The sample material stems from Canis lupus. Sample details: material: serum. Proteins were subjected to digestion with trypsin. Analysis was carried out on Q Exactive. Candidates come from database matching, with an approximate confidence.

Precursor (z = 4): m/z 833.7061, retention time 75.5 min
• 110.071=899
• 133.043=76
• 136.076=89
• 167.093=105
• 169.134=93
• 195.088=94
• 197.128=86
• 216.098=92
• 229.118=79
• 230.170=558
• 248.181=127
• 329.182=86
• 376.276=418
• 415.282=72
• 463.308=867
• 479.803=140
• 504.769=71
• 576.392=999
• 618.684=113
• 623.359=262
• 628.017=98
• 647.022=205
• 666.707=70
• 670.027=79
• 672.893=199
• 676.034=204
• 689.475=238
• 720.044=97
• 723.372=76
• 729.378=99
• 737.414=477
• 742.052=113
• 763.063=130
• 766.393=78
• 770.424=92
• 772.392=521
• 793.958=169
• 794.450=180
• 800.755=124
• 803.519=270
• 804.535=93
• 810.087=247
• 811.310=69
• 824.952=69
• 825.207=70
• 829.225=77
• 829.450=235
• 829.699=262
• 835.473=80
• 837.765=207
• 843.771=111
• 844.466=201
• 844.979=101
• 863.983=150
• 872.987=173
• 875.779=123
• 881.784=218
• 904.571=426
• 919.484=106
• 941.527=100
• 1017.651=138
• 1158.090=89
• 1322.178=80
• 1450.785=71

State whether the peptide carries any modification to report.
Yes, report a TMT 6/10/11-plex tag on the N-terminus, a TMT 6/10/11-plex tag on K2, carbamidomethylation on C16 and a TMT 6/10/11-plex tag on K24.

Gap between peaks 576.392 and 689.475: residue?
Between the peaks lies a gap of 113.083, matching leucine or isoleucine (L/I), for which the residue mass is 113.084.

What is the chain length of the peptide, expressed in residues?
24 residues long.

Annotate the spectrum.
imm H	110.07
imm C(cam)	133.04
internal GH-CO	167.09
internal GH	195.09
internal TN	216.10
internal EV	229.12
intact tag	230.17
internal ITN	329.18
y1+	376.28
b3++	415.28
y2+	463.31
b4++	479.80
y3+	576.39
b7++	623.36
b13+++	628.02
b14+++	647.02
b8++	672.89
b15+++	676.03
y4+	689.48
b16+++	729.38
b9++	737.41
b17+++	772.39
b10++	793.96
y5+	803.52
b18+++	810.09
parent-NH3++++	829.45
parent-NH3++++ 13C	829.70
b11-H2O++	835.47
b19+++	843.77
b12-H2O++	863.98
b12++	872.99
b20+++	881.78
y6+	904.57
b21+++	919.48
b13++	941.53
y7+	1017.65
b17++	1158.09
b20++	1322.18
y11+	1450.79

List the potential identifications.
[+229.1629]-IK[+229.1629]EEGTEVELTGHGSC[+57.0215]EITNILSK[+229.1629] [almost certain, 99%]

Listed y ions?
y1, y2, y3, y4, y5, y6, y7 and y11.

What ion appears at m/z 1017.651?
That peak, m/z 1017.651, is y7+: the last 7 residues (ITNILSK), charge 1+.

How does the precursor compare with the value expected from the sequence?
m/z (calc) = 833.7060; error = +0.1 ppm.

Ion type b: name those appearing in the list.
b3, b4, b7, b8, b9, b10, b12, b13, b14, b15, b16, b17, b18, b19, b20 and b21.